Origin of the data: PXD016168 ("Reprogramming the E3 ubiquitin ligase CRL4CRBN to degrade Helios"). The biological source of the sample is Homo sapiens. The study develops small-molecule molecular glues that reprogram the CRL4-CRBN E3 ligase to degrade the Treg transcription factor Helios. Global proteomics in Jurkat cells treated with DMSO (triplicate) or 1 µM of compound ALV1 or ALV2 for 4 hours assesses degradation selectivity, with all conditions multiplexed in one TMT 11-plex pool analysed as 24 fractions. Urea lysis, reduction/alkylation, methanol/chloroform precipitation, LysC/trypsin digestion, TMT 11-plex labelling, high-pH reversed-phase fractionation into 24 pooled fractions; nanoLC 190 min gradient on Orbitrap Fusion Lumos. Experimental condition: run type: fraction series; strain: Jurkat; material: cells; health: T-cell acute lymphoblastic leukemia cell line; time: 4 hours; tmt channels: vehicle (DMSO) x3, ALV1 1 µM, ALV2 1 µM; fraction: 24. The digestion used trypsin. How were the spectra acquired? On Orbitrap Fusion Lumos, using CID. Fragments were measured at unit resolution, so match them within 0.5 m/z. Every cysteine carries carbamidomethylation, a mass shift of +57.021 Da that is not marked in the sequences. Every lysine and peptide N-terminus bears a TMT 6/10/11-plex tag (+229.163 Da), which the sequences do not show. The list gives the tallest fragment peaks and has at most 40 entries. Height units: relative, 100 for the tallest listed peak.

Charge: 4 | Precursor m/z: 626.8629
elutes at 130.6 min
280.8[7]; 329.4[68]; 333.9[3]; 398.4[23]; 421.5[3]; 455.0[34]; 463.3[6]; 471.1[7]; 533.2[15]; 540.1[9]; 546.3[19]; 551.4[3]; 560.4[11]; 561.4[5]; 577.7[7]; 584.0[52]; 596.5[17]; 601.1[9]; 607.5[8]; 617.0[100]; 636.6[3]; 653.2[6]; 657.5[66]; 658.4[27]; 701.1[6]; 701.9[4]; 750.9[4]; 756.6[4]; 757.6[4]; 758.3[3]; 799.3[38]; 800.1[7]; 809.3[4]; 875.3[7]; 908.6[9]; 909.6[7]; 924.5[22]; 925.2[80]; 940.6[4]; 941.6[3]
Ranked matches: {"LEGHELPADLPPHLVPPSK": "99%"}
PTMs: only the fixed ones
Chemical formula: C110[13C]8H188N26[15N]2O31
Share of listed intensity explained: 76%
From protein: EH domain-containing protein 1 (EHD1, Q9H4M9)
Position in protein: 512-530
Organism: Homo sapiens
Order not fixed by the main ion series: L1-H4, P7-D9, P11-H13, S18-K19
Peak labels: 280.8 y3++; 329.4 y4++; 333.9 b4++; 398.4 b5++; 455.0 b6++; 463.3 y2; 533.2 y13+++; 546.3 b13+++; 560.4 y3; 561.4 y3 13C; 584.0 b14+++; 596.5 b9++; 601.1 y9++; 617.0 b15+++; 653.2 b10++; 657.5 y4; 658.4 y4 13C; 756.6 y5; 799.3 y13++; 908.6 b6; 924.5 b15++